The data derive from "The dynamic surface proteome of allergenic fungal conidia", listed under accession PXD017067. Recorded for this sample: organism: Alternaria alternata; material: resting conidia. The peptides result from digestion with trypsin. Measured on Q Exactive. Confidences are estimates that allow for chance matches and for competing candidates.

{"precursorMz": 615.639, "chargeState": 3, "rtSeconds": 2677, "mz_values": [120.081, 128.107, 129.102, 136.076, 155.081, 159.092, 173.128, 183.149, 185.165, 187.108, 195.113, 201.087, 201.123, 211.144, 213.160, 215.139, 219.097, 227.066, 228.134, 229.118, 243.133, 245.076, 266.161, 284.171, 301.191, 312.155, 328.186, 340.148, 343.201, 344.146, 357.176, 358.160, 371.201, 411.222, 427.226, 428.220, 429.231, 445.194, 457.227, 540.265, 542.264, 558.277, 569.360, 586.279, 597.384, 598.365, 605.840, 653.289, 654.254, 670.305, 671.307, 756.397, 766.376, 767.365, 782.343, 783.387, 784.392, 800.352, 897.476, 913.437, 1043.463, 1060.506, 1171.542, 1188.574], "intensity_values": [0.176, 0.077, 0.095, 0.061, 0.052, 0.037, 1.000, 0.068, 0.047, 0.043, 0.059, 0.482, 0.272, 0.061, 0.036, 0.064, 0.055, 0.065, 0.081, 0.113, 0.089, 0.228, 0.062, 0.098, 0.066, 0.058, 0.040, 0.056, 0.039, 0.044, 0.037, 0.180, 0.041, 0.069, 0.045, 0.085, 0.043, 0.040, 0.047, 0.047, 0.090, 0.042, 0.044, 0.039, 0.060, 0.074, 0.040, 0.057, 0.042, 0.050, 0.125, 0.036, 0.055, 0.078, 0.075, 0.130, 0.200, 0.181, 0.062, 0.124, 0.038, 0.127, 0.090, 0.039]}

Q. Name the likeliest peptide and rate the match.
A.
- TVEDLVQFIEENGSHK (99%)

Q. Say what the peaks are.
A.
* 284.171 = y2 +HK
* 371.201 = y3 +S
* 428.220 = y4 +G
* 542.264 = y5 +N
* 671.307 = y6 +E
* 800.352 = y7 +E
* 913.437 = y8 +I
* 457.227 = y8²⁺
* 1060.506 = y9 +F
* 1188.574 = y10 +Q
* 201.123 = b2 +TV
* 445.194 = b4 +ED
* 558.277 = b5 +L
* 129.102 = y1-H2O
* 266.161 = y2-H2O
* 653.289 = y6-H2O
* 782.343 = y7-H2O
* 1043.463 = y9-NH3
* 1171.542 = y10-NH3
* 586.279 = y10-NH3²⁺
* 312.155 = b3-H2O
* 540.265 = b5-H2O
* 173.128 = a2
* 185.165 = int(LV-CO)
* 213.160 = int(LV)
* 215.139 = int(IE-CO)
* 227.066 = int(ED-H2O)
* 228.134 = int(VQ)
* 229.118 = int(VE)
* 243.133 = int(IE)
* 245.076 = int(ED)
* 328.186 = int(DLV)
* 340.148 = int(EDL-H2O)
* 344.146 = int(VED)
* 358.160 = int(EDL)
* 120.081 = imm F

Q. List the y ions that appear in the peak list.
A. y2, y3, y4, y5, y6, y7, y8, y9 and y10.

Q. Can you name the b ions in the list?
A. b2, b4 and b5.

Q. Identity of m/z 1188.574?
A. The m/z 1188.574 peak is y10, meaning the last 10 residues (QFIEENGSHK), charge 1+.

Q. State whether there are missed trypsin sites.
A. No.